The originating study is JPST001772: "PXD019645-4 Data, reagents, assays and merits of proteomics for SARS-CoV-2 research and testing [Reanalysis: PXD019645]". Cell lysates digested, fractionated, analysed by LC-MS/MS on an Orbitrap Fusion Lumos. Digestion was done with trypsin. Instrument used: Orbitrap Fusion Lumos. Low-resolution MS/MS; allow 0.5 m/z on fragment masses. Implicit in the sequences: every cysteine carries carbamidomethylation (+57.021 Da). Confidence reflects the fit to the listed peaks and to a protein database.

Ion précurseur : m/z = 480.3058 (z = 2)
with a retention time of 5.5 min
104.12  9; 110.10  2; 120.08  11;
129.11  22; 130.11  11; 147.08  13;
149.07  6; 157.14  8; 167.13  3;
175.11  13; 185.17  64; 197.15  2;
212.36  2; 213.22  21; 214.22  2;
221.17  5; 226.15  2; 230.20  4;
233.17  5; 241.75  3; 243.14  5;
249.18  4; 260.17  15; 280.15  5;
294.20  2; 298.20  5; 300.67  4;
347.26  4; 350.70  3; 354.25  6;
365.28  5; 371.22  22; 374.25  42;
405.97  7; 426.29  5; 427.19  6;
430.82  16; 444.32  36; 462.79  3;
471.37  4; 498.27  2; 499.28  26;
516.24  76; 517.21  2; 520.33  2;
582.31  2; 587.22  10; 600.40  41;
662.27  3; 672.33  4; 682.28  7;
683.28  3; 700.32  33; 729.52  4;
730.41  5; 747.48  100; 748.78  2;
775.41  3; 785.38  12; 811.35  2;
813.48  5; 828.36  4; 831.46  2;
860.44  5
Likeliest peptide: VIFRPSIK
How sure: 75%
Could also be: none
Measured neutral mass: 958.597 Da
Peak labels:
147.08 y1
260.17 y2
347.26 y3
444.32 y4
600.40 y5
300.67 y5^2
747.48 y6
374.25 y6^2
860.44 y7
430.82 y7^2
213.22 b2
516.24 b4
700.32 b6
813.48 b7
129.11 y1-H2O
243.14 y2-NH3
426.29 y4-H2O
427.19 y4-NH3
729.52 y6-H2O
730.41 y6-NH3
498.27 b4-H2O
499.28 b4-NH3
185.17 a2
471.37 parent-H2O^2
120.08 Imm-F
517.21 b4 iso1